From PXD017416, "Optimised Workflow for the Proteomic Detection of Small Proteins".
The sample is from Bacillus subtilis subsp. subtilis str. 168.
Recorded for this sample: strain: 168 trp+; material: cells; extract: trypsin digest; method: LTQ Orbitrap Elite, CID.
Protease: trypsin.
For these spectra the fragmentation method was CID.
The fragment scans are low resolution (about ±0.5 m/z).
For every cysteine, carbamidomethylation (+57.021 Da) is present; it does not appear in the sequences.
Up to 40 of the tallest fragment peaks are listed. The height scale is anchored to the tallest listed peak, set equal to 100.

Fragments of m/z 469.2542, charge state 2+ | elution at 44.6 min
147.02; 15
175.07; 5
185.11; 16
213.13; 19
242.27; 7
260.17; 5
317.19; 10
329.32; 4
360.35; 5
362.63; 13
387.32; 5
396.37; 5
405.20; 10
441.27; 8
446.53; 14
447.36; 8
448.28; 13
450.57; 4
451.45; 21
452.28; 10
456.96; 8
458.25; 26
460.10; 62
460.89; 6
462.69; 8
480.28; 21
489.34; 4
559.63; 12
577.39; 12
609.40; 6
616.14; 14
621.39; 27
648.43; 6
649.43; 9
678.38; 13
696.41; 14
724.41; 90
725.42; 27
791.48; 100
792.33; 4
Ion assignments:
y1+ 147.02
y2+ 260.17
y3+ 317.19
y4+ 480.28
y5+ 609.40
y6+ 696.41
b3+ 329.32
b4+ 458.25
b5+ 621.39
b6+ 678.38
b7+ 791.48
b4-NH3+ 441.27
prec-H2O++ 460.10
First choice: KLSEYGLQ, probability 99%
Modifications: none
Matched intensity: 47%
Species: Bacillus subtilis
Neutral mass: 936.494 Da
Cleavage: one end was not made by the enzyme